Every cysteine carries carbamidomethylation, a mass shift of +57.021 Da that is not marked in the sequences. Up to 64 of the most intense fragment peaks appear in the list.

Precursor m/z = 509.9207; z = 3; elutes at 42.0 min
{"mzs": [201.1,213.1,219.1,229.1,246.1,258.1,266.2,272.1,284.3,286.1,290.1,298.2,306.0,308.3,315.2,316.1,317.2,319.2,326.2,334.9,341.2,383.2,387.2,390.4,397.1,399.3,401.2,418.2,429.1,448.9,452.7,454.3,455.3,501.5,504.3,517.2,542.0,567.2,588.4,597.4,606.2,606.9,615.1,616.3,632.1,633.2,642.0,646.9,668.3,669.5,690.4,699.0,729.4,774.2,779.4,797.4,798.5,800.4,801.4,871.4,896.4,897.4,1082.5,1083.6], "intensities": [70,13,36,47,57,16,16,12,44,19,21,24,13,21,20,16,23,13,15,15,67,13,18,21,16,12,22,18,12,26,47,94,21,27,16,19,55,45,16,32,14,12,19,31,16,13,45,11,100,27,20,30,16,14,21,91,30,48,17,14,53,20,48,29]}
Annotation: 246.1 is b2, 284.3 is y2 or y5^2, 317.2 is b3, 341.2 is y3, 399.3 is y7^2, 429.1 is b4-NH3, 448.9 is y8^2, 454.3 is y4, 455.3 is y4 iso1, 542.0 is y10^2, 567.2 is y5, 606.2 is y11^2, 632.1 is b6, 642.0 is y12^2, 668.3 is y6, 669.5 is y6 iso1, 699.0 is y13^2, 779.4 is y7-H2O, 797.4 is y7, 798.5 is y7 iso1, 896.4 is y8, 897.4 is y8 iso1, 1082.5 is y10, 1083.6 is y10 iso1
Sequence: MNAEGEVETILGHK
Match confidence: 99%
Next best: nothing close
Modifications: none; Elemental formula: C64H106N18O23S; Intensity explained: 53%; Backbone bonds with an ion: 10 of 13; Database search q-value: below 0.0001; Measured neutral mass: 1526.740 Da

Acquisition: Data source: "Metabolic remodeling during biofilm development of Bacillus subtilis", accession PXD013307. Organism of origin: Bacillus subtilis subsp. subtilis NCIB 3610 = ATCC 6051 = DSM 10. Experimental condition: strain: NCIB 3610; material: pellicle biofilm cells; time: 32 h. Proteins were cut into peptides with trypsin. Fragmentation was carried out by HCD. Fragment tolerance: 0.5 m/z.